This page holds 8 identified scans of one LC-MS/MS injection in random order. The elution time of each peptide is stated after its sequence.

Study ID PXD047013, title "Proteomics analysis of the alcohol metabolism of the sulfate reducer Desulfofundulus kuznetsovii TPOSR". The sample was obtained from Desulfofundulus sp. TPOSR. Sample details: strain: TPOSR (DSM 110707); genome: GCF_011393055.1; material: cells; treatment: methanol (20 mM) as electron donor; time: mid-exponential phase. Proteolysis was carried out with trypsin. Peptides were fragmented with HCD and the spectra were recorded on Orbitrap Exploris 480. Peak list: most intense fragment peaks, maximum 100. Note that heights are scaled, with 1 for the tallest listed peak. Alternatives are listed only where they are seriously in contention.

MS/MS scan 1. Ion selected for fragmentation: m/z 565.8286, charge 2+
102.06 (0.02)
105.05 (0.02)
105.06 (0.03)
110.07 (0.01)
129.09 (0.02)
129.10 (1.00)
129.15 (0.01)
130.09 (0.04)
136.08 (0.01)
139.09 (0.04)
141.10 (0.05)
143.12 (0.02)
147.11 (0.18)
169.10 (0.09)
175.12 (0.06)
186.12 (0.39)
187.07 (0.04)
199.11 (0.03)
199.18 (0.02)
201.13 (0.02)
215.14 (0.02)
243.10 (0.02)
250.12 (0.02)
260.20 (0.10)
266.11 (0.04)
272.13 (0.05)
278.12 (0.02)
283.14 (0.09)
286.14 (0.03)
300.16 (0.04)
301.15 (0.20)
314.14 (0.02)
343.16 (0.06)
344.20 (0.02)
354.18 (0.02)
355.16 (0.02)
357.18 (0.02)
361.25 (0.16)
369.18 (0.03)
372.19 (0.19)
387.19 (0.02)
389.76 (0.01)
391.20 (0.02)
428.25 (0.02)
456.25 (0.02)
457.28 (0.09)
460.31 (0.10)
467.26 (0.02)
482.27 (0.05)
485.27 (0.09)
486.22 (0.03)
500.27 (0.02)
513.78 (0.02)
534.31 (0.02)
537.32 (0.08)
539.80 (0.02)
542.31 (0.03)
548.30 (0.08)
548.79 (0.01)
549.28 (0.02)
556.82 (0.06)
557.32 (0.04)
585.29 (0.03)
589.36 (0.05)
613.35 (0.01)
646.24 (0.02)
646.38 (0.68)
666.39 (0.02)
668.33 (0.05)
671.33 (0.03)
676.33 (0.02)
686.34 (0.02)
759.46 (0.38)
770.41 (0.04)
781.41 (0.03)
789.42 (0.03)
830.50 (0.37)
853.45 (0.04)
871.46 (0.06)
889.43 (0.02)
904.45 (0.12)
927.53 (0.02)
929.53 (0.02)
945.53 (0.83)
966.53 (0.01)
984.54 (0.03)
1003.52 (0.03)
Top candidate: GKDAIGEVTLK
Confidence in the match: confident
Not ruled out: nothing close
Matched peaks: 147.11 y1; 260.20 y2; 361.25 y3; 460.31 y4; 589.36 y5; 646.38 y6; 759.46 y7; 830.50 y8; 945.53 y9; 537.32 y10++; 186.12 b2; 301.15 b3; 372.19 b4; 485.27 b5; 671.33 b7; 770.41 b8; 871.46 b9; 984.54 b10; 129.10 y1-H2O; 130.09 y1-NH3; 927.53 y9-H2O; 169.10 b2-NH3; 283.14 b3-H2O; 354.18 b4-H2O; 355.16 b4-NH3; 467.26 b5-H2O; 853.45 b9-H2O; 966.53 b10-H2O; 344.20 a4; 457.28 a5; 556.82 prec-H2O++; 557.32 prec-NH3++; 187.07 internal-DA; 201.13 internal-VT; 215.14 internal-TL; 286.14 internal-GEV; 300.16 internal-DAI; 357.18 internal-DAIG; 387.19 internal-GEVT; 428.25 internal-KDAI; 102.06 immonium E
Recorded at 16.3 min

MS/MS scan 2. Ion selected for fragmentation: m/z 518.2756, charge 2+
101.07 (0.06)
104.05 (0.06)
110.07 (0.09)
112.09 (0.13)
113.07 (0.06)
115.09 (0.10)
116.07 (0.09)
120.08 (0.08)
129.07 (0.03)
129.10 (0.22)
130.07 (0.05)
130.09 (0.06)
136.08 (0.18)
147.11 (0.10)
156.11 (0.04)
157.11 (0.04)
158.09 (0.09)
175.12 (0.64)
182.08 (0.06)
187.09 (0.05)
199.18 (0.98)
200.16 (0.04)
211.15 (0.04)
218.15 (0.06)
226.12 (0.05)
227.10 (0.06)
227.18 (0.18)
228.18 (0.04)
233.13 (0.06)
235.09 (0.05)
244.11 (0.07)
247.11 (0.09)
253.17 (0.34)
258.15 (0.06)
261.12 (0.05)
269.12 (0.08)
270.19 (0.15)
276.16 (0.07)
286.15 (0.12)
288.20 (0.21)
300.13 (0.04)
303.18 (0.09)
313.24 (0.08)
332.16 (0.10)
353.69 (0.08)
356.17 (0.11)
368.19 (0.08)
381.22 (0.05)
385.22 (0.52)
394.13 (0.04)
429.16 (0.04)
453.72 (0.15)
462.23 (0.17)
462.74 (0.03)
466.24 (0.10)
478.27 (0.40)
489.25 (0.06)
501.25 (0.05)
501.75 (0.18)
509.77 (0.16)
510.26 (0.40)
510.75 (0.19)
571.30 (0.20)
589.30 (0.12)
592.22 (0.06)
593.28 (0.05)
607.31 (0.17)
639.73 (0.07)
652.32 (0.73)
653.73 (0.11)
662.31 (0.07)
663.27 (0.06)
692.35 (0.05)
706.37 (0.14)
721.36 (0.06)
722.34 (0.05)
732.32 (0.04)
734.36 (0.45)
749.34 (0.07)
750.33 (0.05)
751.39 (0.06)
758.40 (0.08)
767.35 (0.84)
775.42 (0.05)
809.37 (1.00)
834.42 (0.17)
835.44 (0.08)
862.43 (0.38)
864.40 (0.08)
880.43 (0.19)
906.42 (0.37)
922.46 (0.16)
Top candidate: LISDEPYAK
Confidence in the match: confident
Not ruled out: nothing close
Matched peaks: 147.11 y1; 218.15 y2; 381.22 y3; 478.27 y4; 607.31 y5; 722.34 y6; 809.37 y7; 922.46 y8; 227.18 b2; 129.10 y1-H2O; 130.09 y1-NH3; 589.30 y5-H2O; 199.18 a2; 332.16 internal-PYA; 429.16 internal-SDEP; 136.08 immonium Y
Recorded at 15.9 min

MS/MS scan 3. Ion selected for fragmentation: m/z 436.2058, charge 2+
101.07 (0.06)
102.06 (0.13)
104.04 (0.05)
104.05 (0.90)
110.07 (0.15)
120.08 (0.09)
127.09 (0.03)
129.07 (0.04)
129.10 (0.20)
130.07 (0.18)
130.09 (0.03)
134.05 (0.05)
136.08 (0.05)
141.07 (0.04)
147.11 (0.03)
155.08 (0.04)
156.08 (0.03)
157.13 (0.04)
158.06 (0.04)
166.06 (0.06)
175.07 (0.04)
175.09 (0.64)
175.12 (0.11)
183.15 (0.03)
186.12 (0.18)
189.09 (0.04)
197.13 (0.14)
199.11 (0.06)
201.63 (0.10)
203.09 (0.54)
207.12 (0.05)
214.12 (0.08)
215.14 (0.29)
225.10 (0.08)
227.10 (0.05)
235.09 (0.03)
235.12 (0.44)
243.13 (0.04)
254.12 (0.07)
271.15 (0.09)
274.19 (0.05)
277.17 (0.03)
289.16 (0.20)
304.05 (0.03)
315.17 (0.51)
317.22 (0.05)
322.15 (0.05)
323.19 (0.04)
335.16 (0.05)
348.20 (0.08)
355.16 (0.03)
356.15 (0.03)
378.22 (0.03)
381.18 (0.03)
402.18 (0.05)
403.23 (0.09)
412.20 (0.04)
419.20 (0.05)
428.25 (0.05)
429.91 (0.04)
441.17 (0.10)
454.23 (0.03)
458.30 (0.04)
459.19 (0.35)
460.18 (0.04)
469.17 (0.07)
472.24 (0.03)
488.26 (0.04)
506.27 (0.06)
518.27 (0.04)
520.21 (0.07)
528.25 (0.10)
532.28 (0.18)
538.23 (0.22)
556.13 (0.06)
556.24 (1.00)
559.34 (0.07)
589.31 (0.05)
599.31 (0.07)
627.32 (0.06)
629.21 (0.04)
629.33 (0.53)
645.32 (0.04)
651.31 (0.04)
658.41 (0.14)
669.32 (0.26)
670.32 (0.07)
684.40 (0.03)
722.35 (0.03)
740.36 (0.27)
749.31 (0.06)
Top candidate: MALPHSTD
Confidence in the match: confident
Not ruled out: nothing close
Matched peaks: 134.05 y1; 235.09 y2; 459.19 y4; 556.24 y5; 669.32 y6; 335.16 y6++; 740.36 y7; 203.09 b2; 441.17 y4-H2O; 538.23 y5-H2O; 651.31 y6-H2O; 722.35 y7-H2O; 532.28 b5-H2O; 175.09 a2; 189.09 internal-ST; 207.12 internal-PH-CO; 225.10 internal-HS; 235.12 internal-PH; 322.15 internal-PHS; 348.20 internal-LPH; 104.05 immonium M; 110.07 immonium H
Recorded at 14.4 min

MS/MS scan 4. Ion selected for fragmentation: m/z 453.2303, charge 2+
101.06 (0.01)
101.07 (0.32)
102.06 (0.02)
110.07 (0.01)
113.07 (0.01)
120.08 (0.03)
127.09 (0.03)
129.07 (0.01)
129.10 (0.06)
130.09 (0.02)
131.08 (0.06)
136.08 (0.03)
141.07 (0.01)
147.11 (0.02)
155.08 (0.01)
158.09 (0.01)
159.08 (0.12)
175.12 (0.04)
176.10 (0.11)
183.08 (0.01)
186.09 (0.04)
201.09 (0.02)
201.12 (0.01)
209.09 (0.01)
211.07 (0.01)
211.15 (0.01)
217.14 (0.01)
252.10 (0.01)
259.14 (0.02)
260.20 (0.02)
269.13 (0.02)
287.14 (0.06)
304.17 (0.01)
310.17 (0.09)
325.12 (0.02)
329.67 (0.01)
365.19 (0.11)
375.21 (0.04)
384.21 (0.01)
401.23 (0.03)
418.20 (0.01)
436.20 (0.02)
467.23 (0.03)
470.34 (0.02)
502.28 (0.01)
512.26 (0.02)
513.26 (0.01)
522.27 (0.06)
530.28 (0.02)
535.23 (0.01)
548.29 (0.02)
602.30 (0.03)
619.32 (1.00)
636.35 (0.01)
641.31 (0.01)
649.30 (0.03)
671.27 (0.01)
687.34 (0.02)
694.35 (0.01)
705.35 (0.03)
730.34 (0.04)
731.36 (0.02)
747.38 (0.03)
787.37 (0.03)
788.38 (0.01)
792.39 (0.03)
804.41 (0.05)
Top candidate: TGQPFREA
Confidence in the match: confident
Not ruled out: nothing close
Matched peaks: 375.21 y3; 522.27 y4; 619.32 y5; 310.17 y5++; 747.38 y6; 804.41 y7; 159.08 b2; 287.14 b3; 201.09 y2-H2O; 602.30 y5-NH3; 365.19 y6-H2O++; 141.07 b2-H2O; 269.13 b3-H2O; 131.08 a2; 259.14 a3; 158.09 internal-GQ-CO; 186.09 internal-GQ; 401.23 internal-PFR; 530.28 internal-PFRE; 101.07 immonium Q; 102.06 immonium E; 120.08 immonium F
Recorded at 12.8 min

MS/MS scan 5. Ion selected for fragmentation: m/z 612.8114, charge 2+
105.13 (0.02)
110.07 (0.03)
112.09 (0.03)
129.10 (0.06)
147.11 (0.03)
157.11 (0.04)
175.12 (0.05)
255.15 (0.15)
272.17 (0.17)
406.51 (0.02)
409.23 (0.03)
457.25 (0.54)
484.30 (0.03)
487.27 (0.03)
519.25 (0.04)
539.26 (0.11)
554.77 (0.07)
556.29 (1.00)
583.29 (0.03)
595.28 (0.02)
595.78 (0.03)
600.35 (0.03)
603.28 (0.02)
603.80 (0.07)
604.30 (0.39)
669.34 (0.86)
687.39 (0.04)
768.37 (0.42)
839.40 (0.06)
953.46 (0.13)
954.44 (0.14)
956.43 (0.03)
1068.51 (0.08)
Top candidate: RLGGGDPDANPR
Confidence in the match: confident
Not ruled out: nothing close
Matched peaks: 175.12 y1; 272.17 y2; 457.25 y4; 669.34 y6; 1068.51 y11; 556.29 b6; 768.37 b8; 839.40 b9; 953.46 b10; 157.11 y1-H2O; 255.15 y2-NH3; 539.26 b6-NH3; 604.30 prec-NH3++; 112.09 immonium R-NH3
Recorded at 8.3 min

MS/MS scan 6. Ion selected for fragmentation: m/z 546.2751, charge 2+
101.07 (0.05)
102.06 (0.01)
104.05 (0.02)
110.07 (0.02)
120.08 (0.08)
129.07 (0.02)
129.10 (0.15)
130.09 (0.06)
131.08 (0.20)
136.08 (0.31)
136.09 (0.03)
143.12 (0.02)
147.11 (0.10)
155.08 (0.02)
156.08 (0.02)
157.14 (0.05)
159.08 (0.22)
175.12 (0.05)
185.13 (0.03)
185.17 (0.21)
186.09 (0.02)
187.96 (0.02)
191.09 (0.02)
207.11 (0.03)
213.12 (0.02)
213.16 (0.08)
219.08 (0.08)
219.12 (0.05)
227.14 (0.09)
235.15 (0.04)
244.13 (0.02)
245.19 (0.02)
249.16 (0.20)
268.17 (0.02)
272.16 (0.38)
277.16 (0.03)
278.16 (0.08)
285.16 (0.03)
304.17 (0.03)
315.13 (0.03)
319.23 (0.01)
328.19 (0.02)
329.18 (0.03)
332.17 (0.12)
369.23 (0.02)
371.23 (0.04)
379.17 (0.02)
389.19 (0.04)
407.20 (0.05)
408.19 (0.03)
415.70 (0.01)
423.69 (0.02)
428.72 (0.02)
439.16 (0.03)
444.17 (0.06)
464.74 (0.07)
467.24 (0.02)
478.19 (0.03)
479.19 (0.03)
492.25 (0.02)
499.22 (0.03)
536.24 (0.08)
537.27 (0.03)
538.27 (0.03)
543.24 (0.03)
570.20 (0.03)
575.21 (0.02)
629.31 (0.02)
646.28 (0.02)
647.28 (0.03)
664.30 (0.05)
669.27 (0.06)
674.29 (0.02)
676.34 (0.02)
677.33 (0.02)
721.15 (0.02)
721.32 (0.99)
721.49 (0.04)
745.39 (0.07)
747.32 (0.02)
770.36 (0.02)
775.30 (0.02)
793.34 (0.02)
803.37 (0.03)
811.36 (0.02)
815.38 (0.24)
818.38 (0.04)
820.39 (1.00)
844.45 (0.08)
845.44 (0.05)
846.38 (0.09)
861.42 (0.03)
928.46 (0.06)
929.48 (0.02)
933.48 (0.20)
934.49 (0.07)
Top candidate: SAIVGQEEMK
Confidence in the match: confident
Not ruled out: nothing close
Matched peaks: 147.11 y1; 278.16 y2; 407.20 y3; 536.24 y4; 664.30 y5; 721.32 y6; 820.39 y7; 933.48 y8; 467.24 y8++; 159.08 b2; 272.16 b3; 371.23 b4; 129.10 y1-H2O; 130.09 y1-NH3; 389.19 y3-H2O; 647.28 y5-NH3; 803.37 y7-NH3; 131.08 a2; 537.27 prec-H2O++; 157.14 internal-AI-CO; 185.13 internal-AI; 185.17 internal-IV-CO; 186.09 internal-GQ; 213.16 internal-IV; 285.16 internal-VGQ; 315.13 internal-GQE; 444.17 internal-GQEE; 101.07 immonium Q; 102.06 immonium E; 104.05 immonium M
Recorded at 14.2 min

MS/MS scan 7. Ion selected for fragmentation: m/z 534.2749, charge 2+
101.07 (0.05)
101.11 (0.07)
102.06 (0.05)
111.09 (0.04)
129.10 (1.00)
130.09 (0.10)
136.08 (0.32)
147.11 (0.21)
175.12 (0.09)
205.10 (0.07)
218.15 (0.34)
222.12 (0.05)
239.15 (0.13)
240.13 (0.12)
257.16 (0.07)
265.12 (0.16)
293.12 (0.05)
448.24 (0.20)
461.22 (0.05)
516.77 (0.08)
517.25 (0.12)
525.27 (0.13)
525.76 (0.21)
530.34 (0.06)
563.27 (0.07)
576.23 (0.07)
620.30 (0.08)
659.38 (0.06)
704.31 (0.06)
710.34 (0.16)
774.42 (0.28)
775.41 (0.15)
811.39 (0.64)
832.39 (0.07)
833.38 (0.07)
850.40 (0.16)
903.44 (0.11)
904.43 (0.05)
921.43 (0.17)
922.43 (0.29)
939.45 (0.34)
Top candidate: KQTFDTEAK
Confidence in the match: confident
Not ruled out: nothing close
Matched peaks: 147.11 y1; 218.15 y2; 448.24 y4; 563.27 y5; 710.34 y6; 811.39 y7; 939.45 y8; 257.16 b2; 620.30 b5; 850.40 b7; 921.43 b8; 461.22 b8++; 129.10 y1-H2O; 130.09 y1-NH3; 922.43 y8-NH3; 239.15 b2-H2O; 240.13 b2-NH3; 832.39 b7-H2O; 101.11 a1; 525.27 prec-H2O++; 525.76 prec-NH3++; 101.07 immonium Q; 102.06 immonium E
Recorded at 8.1 min

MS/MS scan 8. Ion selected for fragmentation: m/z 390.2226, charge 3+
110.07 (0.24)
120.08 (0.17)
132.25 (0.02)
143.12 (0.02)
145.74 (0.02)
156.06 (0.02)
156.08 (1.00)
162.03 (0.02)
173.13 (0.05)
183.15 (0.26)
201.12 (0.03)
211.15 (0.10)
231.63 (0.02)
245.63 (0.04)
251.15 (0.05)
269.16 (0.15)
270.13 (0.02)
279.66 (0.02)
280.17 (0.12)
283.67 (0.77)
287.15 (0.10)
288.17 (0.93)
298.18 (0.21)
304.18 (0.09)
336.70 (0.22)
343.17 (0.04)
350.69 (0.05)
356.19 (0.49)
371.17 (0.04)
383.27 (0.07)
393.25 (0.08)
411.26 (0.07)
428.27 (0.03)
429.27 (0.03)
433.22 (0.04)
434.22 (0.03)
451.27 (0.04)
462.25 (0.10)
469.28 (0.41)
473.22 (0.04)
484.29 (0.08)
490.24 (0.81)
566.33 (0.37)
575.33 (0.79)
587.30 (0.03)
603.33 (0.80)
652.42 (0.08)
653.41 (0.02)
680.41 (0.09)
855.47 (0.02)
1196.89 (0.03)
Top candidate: FREGLPISIH
Confidence in the match: confident
Not ruled out: nothing close
Matched peaks: 156.08 y1; 269.16 y2; 356.19 y3; 469.28 y4; 566.33 y5; 283.67 y5++; 304.18 b2; 433.22 b3; 490.24 b4; 245.63 b4++; 603.33 b5; 350.69 b6++; 251.15 y2-H2O; 451.27 y4-H2O; 287.15 b2-NH3; 473.22 b4-NH3; 462.25 a4; 575.33 a5; 173.13 internal-IS-CO; 183.15 internal-LP-CO; 201.12 internal-IS; 211.15 internal-LP; 280.17 internal-PIS-H2O; 298.18 internal-PIS; 343.17 internal-REG; 411.26 internal-LPIS; 110.07 immonium H; 120.08 immonium F
Recorded at 25.1 min